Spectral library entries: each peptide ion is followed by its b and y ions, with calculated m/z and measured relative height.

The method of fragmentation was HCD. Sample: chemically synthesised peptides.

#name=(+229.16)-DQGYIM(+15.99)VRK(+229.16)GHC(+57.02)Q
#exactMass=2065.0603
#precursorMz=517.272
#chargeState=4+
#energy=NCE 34
530.277 <1.000> b3
587.327 <0.540> b11(3+)
693.341 <0.400> b4
630.829 <0.350> y8(2+)
147.076 <0.310> y1
345.197 <0.270> b1
687.371 <0.250> y9(2+)
557.311 <0.240> y7(2+)
473.256 <0.190> b2
307.107 <0.180> y2
640.671 <0.080> b12(3+)
507.777 <0.060> y6(2+)
806.425 <0.050> b5
858.445 <0.050> y5
541.641 <0.040> b10(3+)
768.902 <0.040> y10(2+)
797.413 <0.040> y11(2+)
458.583 <0.030> y9(3+)
429.726 <0.020> y5(2+)
$$$$

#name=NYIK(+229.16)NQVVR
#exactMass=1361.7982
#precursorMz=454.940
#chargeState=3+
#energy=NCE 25
486.811 <1.000> y6(2+)
543.353 <0.990> y7(2+)
615.357 <0.320> y5
278.114 <0.270> b2
373.256 <0.240> y3
391.198 <0.110> b3
501.314 <0.110> y4
175.119 <0.100> y1
274.187 <0.090> y2
624.885 <0.080> y8(2+)
374.731 <0.060> b4(2+)
495.782 <0.040> b6(2+)
431.753 <0.030> b5(2+)
748.456 <0.020> b4
545.316 <0.010> b7(2+)
$$$$

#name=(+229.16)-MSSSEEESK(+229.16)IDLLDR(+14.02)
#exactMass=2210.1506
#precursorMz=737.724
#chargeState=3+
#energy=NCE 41
189.135 <1.000> y1
530.330 <0.560> y4
841.421 <0.360> b11(2+)
361.211 <0.210> b1
751.349 <0.140> b5
727.366 <0.130> b9(2+)
448.243 <0.120> b2
880.392 <0.110> b6
1009.435 <0.110> b7
601.869 <0.100> y8(2+)
535.275 <0.090> b3
925.981 <0.090> y14(2+)
1012.019 <0.090> b14(2+)
622.307 <0.070> b4
758.441 <0.070> y6
417.246 <0.060> y3
897.963 <0.060> b12(2+)
304.162 <0.050> y2
730.912 <0.050> y10(2+)
558.353 <0.040> y7(2+)
666.390 <0.040> y9(2+)
783.908 <0.030> b10(2+)
882.465 <0.030> y13(2+)
1096.467 <0.030> b8
795.433 <0.020> y11(2+)
$$$$

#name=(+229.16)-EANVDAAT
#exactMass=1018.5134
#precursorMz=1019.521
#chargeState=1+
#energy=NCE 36
758.388 <1.000> b5
544.293 <0.710> b3
359.213 <0.390> b1
430.250 <0.270> b2
829.425 <0.270> b6
643.361 <0.170> b4
900.462 <0.110> b7
$$$$